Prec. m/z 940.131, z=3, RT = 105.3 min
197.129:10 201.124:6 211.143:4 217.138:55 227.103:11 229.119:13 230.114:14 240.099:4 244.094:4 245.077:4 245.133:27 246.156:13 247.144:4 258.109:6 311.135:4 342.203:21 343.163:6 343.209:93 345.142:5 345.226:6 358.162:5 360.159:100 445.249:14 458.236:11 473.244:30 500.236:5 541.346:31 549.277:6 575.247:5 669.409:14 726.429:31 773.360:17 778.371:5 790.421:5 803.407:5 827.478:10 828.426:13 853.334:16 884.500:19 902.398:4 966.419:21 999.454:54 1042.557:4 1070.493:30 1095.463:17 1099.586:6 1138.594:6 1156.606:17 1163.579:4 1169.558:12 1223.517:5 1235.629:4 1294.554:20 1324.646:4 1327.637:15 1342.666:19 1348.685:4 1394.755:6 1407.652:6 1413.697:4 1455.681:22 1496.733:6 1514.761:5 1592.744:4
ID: MLDLIDELSPVHGASAVAPEWEDPAR, probability 99%
Modified residues: none
Calculated mass: 2817.3643 Da
Explained intensity: 63%
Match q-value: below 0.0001
Observed mass: 2817.371 Da
Residues the ladder does not order: M1-L2, I5-V11, G13-A14, S15-A16, W21-E22, A25-R26
Fragment matches: {"360.159": "b3", "343.209": "y3", "217.138": "a2", "999.454": "y8", "473.244": "b4", "1070.493": "y9", "245.133": "b2", "1455.681": "y14", "342.203": "int(LDL)", "773.360": "y6", "1327.637": "y12", "445.249": "a4", "230.114": "int(ASA)", "246.156": "y2", "229.119": "int(LD)", "1169.558": "y10", "227.103": "int(PE)", "458.236": "y4", "197.129": "int(PV)", "549.277": "int(PVHGAS)", "201.124": "int(LS)", "358.162": "int(IDE)", "500.236": "y8 2+", "1592.744": "y15", "245.077": "int(DE)", "902.398": "y7"}

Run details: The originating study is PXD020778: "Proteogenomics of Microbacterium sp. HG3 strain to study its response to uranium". Organism(s): Microbacterium sp. Digest: trypsin. Measured on Q Exactive HF.